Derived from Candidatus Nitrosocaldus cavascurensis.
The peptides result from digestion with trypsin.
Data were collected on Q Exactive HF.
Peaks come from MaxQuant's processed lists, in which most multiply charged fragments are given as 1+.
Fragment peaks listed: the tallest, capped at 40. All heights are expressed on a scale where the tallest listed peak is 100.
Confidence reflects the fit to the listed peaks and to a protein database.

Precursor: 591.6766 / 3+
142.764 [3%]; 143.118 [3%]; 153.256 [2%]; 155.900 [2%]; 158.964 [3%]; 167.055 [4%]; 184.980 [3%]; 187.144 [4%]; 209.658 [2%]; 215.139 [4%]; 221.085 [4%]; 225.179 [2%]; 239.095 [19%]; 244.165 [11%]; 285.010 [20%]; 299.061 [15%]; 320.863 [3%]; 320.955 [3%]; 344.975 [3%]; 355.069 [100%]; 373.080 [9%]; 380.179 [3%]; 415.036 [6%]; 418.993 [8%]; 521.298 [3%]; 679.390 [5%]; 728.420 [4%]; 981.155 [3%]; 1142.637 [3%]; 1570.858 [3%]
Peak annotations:
a2 143.118
y2 244.165
y9++ 521.298
y13++ 728.420
y10 1142.637
Putative IDs:
1) LGFVTLTLDDLNKVPK | high, 90%
Calculated monoisotopic mass: 1772.0084 Da
Matched intensity: 10%
Backbone bonds with an ion: 4 of 15
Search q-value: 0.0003
Protein match: Uncharacterized protein (NCAV_1031, A0A2K5ARD4)
Residues: 78-93
Protein's organism: Candidatus Nitrosocaldus
Measured neutral mass: 1772.008 Da
Stretches of unproven order: L1-F3, V4-L6, L8-V14, P15-K16